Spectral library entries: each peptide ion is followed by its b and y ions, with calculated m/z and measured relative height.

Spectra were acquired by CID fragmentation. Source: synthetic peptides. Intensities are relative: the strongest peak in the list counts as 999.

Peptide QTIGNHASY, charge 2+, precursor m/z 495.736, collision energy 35
182.0812 , 615 = y1
230.1135 , 156 = b2
239.1082 , 2 = y4^2
269.1132 , 482 = y2
296.1297 , 9 = y5^2
326.1641 , 105 = b6^2
340.1503 , 91 = y3
343.1976 , 64 = b3
361.6826 , 50 = b7^2
381.1825 , 437 = y7^2
400.2191 , 13 = b4
405.1987 , 350 = b8^2
431.7063 , 19 = y8^2
514.2620 , 16 = b5
591.2521 , 140 = y5
648.2736 , 999 = y6
651.3209 , 44 = b6
722.3580 , 163 = b7
761.3577 , 402 = y7
809.3900 , 89 = b8
862.4053 , 24 = y8

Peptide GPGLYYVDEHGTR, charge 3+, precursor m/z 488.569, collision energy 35
155.0815 , 46 = b2
175.1190 , 21 = y1
212.1030 , 87 = b3
235.6271 , 41 = y4^2
276.1666 , 10 = y2
300.1484 , 155 = y5^2
325.1870 , 191 = b4
333.1881 , 80 = y3
357.6619 , 54 = y6^2
407.1961 , 93 = y7^2
470.2470 , 446 = y4
488.2504 , 2 = b5
488.7278 , 2 = y8^2
566.2589 , 15 = b10^2
570.2595 , 999 = y9^2
599.2896 , 41 = y5
626.8015 , 170 = y10^2
645.2935 , 18 = b12^2
651.3137 , 25 = b6
655.3122 , 578 = y11^2
703.8386 , 12 = y12^2
714.3165 , 117 = y6
750.3821 , 17 = b7
813.3849 , 43 = y7
865.4091 , 64 = b8
976.4483 , 7 = y8
994.4517 , 1 = b9
1139.5116 , 1 = y9

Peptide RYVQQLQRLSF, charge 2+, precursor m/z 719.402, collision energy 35
253.1183 , 133 = y2
320.1717 , 58 = b2
366.2024 , 39 = y3
382.2267 , 27 = y6^2
419.2401 , 112 = b3
446.2560 , 30 = y7^2
458.7536 , 43 = b7^2
510.2853 , 50 = y8^2
522.3035 , 194 = y4
536.8041 , 999 = b8^2
547.2987 , 209 = b4
593.3462 , 278 = b9^2
636.8622 , 692 = b10^2
641.3511 , 72 = y10^2
650.3621 , 125 = y5
675.3573 , 557 = b5
763.4461 , 88 = y6
788.4413 , 321 = b6
891.5047 , 99 = y7
916.4999 , 283 = b7
1019.5632 , 123 = y8
1072.6011 , 3 = b8
1118.6317 , 187 = y9
1185.6851 , 14 = b9
1281.6949 , 234 = y10